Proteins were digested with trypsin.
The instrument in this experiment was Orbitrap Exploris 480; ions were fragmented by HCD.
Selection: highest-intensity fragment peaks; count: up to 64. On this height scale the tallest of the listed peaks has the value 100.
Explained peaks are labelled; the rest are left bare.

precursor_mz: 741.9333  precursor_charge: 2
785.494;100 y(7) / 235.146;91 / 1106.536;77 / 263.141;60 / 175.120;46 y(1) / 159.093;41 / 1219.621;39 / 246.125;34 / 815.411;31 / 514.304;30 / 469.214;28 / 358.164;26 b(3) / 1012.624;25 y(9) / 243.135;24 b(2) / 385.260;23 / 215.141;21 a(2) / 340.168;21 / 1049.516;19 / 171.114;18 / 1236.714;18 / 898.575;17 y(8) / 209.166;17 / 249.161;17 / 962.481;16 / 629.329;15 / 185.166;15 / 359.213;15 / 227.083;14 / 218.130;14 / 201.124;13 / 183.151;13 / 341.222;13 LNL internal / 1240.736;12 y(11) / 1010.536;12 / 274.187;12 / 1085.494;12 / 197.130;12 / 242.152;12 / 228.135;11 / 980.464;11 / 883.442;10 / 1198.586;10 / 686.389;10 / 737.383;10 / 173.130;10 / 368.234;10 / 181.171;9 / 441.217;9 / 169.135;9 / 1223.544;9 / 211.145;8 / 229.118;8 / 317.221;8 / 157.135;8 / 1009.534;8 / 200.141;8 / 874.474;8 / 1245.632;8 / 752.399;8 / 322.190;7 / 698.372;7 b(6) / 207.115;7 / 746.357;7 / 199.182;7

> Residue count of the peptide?
A total of 13 residues.

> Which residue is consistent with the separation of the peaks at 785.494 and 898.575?
A difference of 113.081 is observed; it matches leucine or isoleucine (L/I), residue mass 113.084.

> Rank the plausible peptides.
LEDLNLPLTVVTR
Confidence: 99%

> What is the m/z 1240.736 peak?
m/z 1240.736 represents y(11), namely the last 11 residues (DLNLPLTVVTR), charge 1+.

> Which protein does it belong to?
DNA polymerase epsilon subunit 3 (A0A075DA16), residues 5 to 17; it is shared, with other genes numbering 2.

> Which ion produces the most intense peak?
m/z 785.494 is assigned as y(7), that is, the last 7 residues (PLTVVTR), charge 1+.

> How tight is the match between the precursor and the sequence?
+4.5 ppm, based on a calculated m/z of 741.9299.